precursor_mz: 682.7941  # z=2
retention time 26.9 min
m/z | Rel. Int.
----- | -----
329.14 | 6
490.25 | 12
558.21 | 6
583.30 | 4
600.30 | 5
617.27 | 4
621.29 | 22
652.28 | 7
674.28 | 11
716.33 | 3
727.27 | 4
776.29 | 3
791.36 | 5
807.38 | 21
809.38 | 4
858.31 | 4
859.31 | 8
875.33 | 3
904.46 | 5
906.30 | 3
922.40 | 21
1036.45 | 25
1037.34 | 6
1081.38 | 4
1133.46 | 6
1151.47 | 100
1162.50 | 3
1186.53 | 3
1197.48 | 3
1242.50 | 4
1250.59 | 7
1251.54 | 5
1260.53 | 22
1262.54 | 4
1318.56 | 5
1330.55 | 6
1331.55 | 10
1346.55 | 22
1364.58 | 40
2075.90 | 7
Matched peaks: [(490.25, "y4"), (621.29, "y5"), (807.38, "y6"), (922.40, "y7"), (1036.45, "y8"), (1151.47, "y9"), (558.21, "b5"), (875.33, "b7"), (1133.46, "y9-H2O"), (727.27, "b6-NH3"), (858.31, "b7-NH3"), (674.28, "p-NH3++"), (1364.58, "p")]
Hits:
1) NVDNDWMDEVK (0.99)
PTMs: none; Formula: C57H85N15O22S; Calculated monoisotopic mass: 1363.5714 Da; Intensity explained: 62%; Bond coverage: 6 of 10; From protein: Elicitin protein SOL2C-D-E (AM587_10014424, W2GDH4); Residues the ladder does not order: N1-V2, D8-K11

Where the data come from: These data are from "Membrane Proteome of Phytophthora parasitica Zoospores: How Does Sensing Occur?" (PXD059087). This sample is of Phytophthora nicotianae origin. The sample: material: zoospore flagella membrane fraction; time: zoospore stage; medium: V8 liquid medium, then 2% water agar for 7 days, zoospores released in water; extract: membrane-enriched (Mem-PER), SDS-PAGE gel band in-gel tryptic digest. Proteolysis was carried out with trypsin. Acquisition was done on timsTOF Pro.